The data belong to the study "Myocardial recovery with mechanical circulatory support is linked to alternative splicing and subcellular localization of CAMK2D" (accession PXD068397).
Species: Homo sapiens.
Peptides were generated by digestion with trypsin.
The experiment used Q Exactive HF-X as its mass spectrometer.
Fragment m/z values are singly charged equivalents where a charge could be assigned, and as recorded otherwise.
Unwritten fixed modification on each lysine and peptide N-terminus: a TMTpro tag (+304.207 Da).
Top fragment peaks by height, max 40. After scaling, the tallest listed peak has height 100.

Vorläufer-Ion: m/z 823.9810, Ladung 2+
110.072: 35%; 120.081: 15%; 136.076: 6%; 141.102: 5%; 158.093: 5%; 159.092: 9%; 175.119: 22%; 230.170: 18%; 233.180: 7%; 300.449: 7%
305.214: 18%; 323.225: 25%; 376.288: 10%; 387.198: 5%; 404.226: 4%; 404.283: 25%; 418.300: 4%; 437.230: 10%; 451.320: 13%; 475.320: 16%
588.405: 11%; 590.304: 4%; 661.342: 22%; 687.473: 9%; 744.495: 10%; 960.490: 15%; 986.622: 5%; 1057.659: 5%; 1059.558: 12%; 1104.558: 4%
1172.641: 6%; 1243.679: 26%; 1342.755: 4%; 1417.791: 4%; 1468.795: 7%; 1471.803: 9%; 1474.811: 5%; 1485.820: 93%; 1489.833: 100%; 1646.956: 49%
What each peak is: 175.119 [y1], 404.226 [y3], 590.304 [y4], 661.342 [y5], 960.490 [y8], 1059.558 [y9], 1172.641 [y10], 1243.679 [y11], 404.283 [b1], 475.320 [b2], 588.405 [b3], 687.473 [b4], 744.495 [b5], 986.622 [b7], 1057.659 [b8], 158.093 [y1-NH3], 387.198 [y3-NH3], 376.288 [a1], 1646.956 [p], 159.092 [imm. W], 305.214 [whole tag]
ID: VALVGLEAWTQR
Assignment confidence: 99%
Calculated mass: 1645.9476 Da; Protein: Disintegrin and metalloproteinase domain-containing protein 15 (ADAM15, Q13444); Organism: Homo sapiens; Measured neutral mass: 1645.947 Da